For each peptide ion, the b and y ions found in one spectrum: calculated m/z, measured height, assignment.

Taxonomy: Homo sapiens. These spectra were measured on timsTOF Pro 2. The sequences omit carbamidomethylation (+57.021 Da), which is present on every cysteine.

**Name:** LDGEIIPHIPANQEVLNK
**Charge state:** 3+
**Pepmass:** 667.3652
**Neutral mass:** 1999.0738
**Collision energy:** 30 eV
# m/z intensité attribution
1 229.118 20 b2+
2 286.140 14 b3+
3 374.240 20 y3+
4 415.182 70 b4+
5 438.235 15 b8++
6 473.308 16 y4+
7 494.777 30 b9++
8 506.775 100 y9++
9 528.266 88 b5+
10 563.317 23 y10++
11 602.351 20 y5+
12 631.846 18 y11++
13 641.350 26 b6+
14 680.373 52 y12++
15 730.409 18 y6+
16 736.915 56 y13++
17 738.403 14 b7+
18 764.394 16 b14++
19 793.457 58 y14++
20 844.452 15 y7+
21 857.978 35 y15++
22 875.462 44 b8+
23 886.489 64 y16++
24 915.489 17 y8+
25 944.002 35 y17++
26 988.546 24 b9+
27 1012.542 46 y9+
28 1085.599 10 b10+
29 1125.626 13 y10+
30 1262.685 11 y11+
31 1359.738 22 y12+

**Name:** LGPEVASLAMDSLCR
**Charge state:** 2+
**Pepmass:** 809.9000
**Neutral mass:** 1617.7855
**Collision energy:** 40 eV
# m/z intensité attribution
1 335.150 11 y2+
2 397.208 24 b4+
3 448.234 28 y3+
4 496.277 37 b5+
5 535.266 64 y4+
6 567.314 30 b6+
7 650.293 37 y5+
8 654.346 28 b7+
9 767.430 44 b8+
10 781.333 95 y6+
11 838.467 21 b9+
12 852.370 82 y7+
13 965.454 37 y8+
14 1052.486 26 y9+
15 1084.534 32 b11+
16 1123.523 100 y10+
17 1171.566 20 b12+
18 1222.592 14 y11+
19 1284.650 15 b13+
20 1351.634 22 y12+

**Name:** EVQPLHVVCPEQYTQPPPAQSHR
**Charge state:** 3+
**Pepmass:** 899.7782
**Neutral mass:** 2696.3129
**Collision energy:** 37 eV
# m/z intensité attribution
1 264.138 54 y4++
2 357.177 67 b3+
3 399.210 70 y3+
4 445.236 86 y8++
5 509.265 93 y9++
6 641.320 49 y11++
7 644.821 22 b11++
8 695.358 42 y6+
9 790.382 72 b13++
10 792.411 27 y7+
11 803.441 49 b7+
12 818.397 46 y14++
13 889.464 74 y8+
14 902.509 50 b8+
15 904.935 100 b15++
16 1017.522 69 y9+
17 1062.540 23 b9+
18 1118.570 35 y10+
19 1262.108 5 b22++
20 1281.633 24 y11+
21 1288.635 18 b11+
22 1579.757 20 b13+

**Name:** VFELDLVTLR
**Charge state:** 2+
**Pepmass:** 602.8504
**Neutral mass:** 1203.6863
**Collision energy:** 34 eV
# m/z intensité attribution
1 601.403 70 y5+
2 716.430 64 y6+
3 829.514 51 y7+
4 958.557 100 y8+
5 1105.625 86 y9+

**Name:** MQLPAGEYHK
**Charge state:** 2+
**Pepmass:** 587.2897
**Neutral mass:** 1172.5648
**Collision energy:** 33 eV
# m/z intensité attribution
1 260.106 76 b2+
2 373.190 65 b3+
3 576.278 23 y4+
4 633.299 66 y5+
5 704.336 45 y6+
6 801.389 100 y7+
7 914.473 52 y8+
8 1027.467 32 b9+

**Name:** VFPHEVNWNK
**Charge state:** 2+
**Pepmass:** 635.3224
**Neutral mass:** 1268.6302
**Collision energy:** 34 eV
# m/z intensité attribution
1 660.346 41 y5+
2 709.367 100 b6+
3 789.389 92 y6+
4 926.448 82 y7+
5 1023.501 98 y8+
6 1123.532 55 b9+

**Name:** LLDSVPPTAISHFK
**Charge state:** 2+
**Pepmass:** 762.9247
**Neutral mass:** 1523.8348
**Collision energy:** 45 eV
# m/z intensité attribution
1 227.175 16 b2+
2 342.202 17 b3+
3 429.234 22 b4+
4 431.240 20 y3+
5 518.272 28 y4+
6 528.303 12 b5+
7 625.356 8 b6+
8 631.356 12 y5+
9 702.393 16 y6+
10 803.441 13 y7+
11 823.456 16 b8+
12 900.494 34 y8+
13 997.547 100 y9+
14 1096.615 13 y10+
15 1183.647 9 y11+
16 1298.674 3 y12+

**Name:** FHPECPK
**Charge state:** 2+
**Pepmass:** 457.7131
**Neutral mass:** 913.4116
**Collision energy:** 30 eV
# m/z intensité attribution
1 404.196 43 y3+
2 511.230 25 b4+
3 533.239 40 y4+
4 630.292 100 y5+
5 767.350 43 y6+

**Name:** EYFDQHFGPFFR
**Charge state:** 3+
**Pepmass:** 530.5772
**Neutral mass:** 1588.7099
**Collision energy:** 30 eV
# m/z intensité attribution
1 454.232 80 y7++
2 469.256 36 y3+
3 566.309 44 y4+
4 575.775 62 y9++
5 623.330 83 y5+
6 649.309 100 y10++
7 730.841 48 y11++
8 770.398 71 y6+
9 907.457 63 y7+